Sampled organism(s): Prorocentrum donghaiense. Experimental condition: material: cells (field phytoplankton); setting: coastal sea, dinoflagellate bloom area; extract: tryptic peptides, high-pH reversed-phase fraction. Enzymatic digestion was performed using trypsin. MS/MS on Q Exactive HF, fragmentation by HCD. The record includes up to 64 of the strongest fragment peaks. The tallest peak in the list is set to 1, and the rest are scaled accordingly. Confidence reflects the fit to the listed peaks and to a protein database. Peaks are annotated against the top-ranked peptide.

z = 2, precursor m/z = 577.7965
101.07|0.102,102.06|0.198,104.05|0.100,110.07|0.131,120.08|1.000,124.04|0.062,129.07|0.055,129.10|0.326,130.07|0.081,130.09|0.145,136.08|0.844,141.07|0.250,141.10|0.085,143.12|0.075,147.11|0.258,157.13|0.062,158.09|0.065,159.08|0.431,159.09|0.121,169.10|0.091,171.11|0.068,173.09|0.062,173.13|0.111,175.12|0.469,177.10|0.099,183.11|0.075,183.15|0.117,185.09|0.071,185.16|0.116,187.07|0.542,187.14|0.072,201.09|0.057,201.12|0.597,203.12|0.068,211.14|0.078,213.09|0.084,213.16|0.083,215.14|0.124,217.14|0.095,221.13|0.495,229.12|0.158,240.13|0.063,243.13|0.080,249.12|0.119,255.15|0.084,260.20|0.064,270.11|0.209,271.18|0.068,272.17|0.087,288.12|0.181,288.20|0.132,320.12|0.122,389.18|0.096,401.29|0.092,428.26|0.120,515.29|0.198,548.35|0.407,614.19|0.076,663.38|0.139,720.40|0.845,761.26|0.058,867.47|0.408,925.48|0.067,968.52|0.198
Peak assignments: imm. F = 120.08; y6 = 720.40; b2 = 187.07; int. TF-CO = 221.13; y1 = 175.12; a2 = 159.08; y7 = 867.47; y4 = 548.35; b3-H2O = 270.11; imm. E = 102.06; y8 = 968.52; b3 = 288.12; y5 = 663.38; y2 = 288.20; int. FGD = 320.12; int. TF = 249.12; y3 = 401.29; y2-NH3 = 271.18; y1-NH3 = 158.09
Match: GETFGDFIIR (99%)
Modified residues: none
Formula: C53H79N13O16
Matched intensity: 51%
Bond coverage: 8 of 9
Stretches of unproven order: G1-E2